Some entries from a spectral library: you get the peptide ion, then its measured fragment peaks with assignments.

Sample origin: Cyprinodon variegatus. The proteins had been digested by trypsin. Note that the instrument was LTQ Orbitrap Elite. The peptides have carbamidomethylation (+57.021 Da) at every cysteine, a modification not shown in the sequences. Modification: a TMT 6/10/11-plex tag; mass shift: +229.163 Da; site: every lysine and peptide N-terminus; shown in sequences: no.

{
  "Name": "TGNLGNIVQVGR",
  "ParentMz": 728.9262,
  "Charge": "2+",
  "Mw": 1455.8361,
  "masses": [110.072, 112.087, 158.093, 172.072, 173.150, 175.119, 183.113, 186.153, 188.160, 200.139, 215.114, 228.134, 230.170, 232.141, 248.181, 251.248, 253.242, 255.248, 255.261, 257.255, 257.268, 261.269, 285.156, 287.192, 303.223, 314.182, 331.216, 344.214, 371.208, 376.277, 384.224, 388.238, 393.721, 429.088, 444.596, 474.287, 502.282, 517.389, 558.336, 576.330, 587.371, 604.330, 615.365, 659.391, 672.387, 758.433, 768.439, 786.430, 842.484, 851.525, 871.522, 882.486, 899.514, 955.561, 998.574, 1069.609, 1126.639, 1227.681, 1281.680, 1283.703, 1298.722, 1299.718, 1301.727, 1456.841],
  "heights": [6, 4, 5, 3, 5, 15, 3, 4, 4, 7, 6, 10, 49, 5, 5, 46, 54, 100, 33, 60, 24, 33, 9, 3, 6, 4, 4, 5, 2, 5, 3, 3, 3, 8, 4, 3, 13, 3, 5, 3, 3, 3, 7, 3, 11, 10, 3, 45, 8, 2, 11, 3, 17, 3, 4, 3, 14, 12, 6, 4, 8, 35, 48, 39],
  "annotation": ["", "imm R-NH3", "y1-NH3+", "", "", "y1+", "", "", "", "", "y2-NH3+", "", "whole tag", "y2+", "", "", "", "", "", "", "", "", "int GNL", "", "a1+", "y3-NH3+", "b1+", "", "", "", "int GNIV", "b2+", "", "", "", "a3+", "b3+", "", "y5+", "", "a4+", "", "b4+", "", "b5+", "a6+", "y7-NH3+", "b6+", "y8+", "", "a7+", "b7-NH3+", "b7+", "y9+", "b8+", "y10+", "b9+", "", "", "", "", "", "", "p+"]
}
Confidence in the match: 99%

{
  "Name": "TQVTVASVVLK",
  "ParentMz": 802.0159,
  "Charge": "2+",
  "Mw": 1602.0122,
  "masses": [186.153, 230.170, 251.248, 253.241, 253.254, 255.248, 255.261, 257.255, 257.268, 261.269, 287.192, 303.223, 304.160, 331.218, 334.245, 341.181, 359.192, 375.273, 376.275, 429.089, 431.282, 459.277, 489.359, 530.349, 558.344, 588.429, 615.363, 659.393, 673.324, 687.496, 710.258, 730.465, 740.450, 758.462, 774.524, 784.348, 787.162, 818.536, 829.500, 829.786, 845.562, 892.819, 898.516, 916.523, 958.366, 974.248, 997.582, 1014.334, 1015.589, 1045.686, 1056.709, 1076.187, 1114.655, 1165.734, 1226.210, 1284.659, 1356.687, 1400.942, 1447.906, 1504.443, 1522.020, 1525.464, 1564.662, 1603.017],
  "heights": [5, 53, 60, 51, 29, 100, 27, 32, 22, 23, 4, 9, 4, 16, 4, 4, 4, 4, 23, 8, 6, 36, 20, 12, 20, 17, 5, 29, 4, 5, 4, 6, 8, 16, 6, 4, 4, 4, 18, 4, 11, 4, 6, 12, 4, 4, 6, 4, 5, 7, 4, 4, 7, 4, 4, 4, 5, 7, 5, 6, 4, 5, 6, 35],
  "annotation": ["", "whole tag", "", "", "", "", "", "", "", "", "", "a1+", "", "b1+", "", "", "int TVAS", "", "y1+", "", "a2+", "b2+", "y2+", "a3+", "b3+", "y3+", "", "b4+", "", "y4+", "", "a5+", "b5-H2O+", "b5+", "y5+", "", "", "", "b6+", "", "y6+", "", "b7-H2O+", "b7+", "", "", "b8-H2O+", "", "b8+", "y8+", "", "", "b9+", "", "", "", "", "", "", "", "", "", "", "p+"]
}
Confidence in the match: 99%